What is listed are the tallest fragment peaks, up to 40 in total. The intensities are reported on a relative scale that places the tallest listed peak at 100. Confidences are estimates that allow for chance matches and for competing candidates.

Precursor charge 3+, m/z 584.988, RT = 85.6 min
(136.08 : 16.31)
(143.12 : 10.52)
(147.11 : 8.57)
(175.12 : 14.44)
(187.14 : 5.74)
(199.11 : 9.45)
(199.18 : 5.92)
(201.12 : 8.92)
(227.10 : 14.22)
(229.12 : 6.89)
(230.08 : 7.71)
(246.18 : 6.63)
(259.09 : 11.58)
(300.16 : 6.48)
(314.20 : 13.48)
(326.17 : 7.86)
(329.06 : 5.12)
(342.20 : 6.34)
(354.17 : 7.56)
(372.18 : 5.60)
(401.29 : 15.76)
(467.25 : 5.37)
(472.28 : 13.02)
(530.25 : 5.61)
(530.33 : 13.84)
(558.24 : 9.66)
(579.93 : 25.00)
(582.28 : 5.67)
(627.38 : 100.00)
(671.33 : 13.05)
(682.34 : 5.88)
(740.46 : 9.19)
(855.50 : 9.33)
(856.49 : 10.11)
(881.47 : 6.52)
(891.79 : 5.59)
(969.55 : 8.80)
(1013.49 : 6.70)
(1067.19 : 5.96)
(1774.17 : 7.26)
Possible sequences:
1) EEIIDALNDLPELIR (0.99)
Modifications: none | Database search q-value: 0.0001 | Residues whose order the peaks leave open: I4-A6
Peaks accounted for: {"y1": 175.12, "PE-CO internal": 199.11, "ID-CO internal": 201.12, "PE internal": 227.10, "ID internal": 229.12, "ND internal": 230.08, "b2": 259.09, "IDA internal": 300.16, "y5²⁺": 314.20, "DLP internal": 326.17, "IID internal": 342.20, "b3-H2O": 354.17, "b3": 372.18, "y3": 401.29, "b4-H2O": 467.25, "y4": 530.33, "b5-H2O": 582.28, "y5": 627.38, "b6": 671.33, "y6": 740.46, "y7": 855.50, "y8": 969.55, "b9": 1013.49}

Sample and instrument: Proteins were cut into peptides with trypsin. Fragmentation technique: HCD.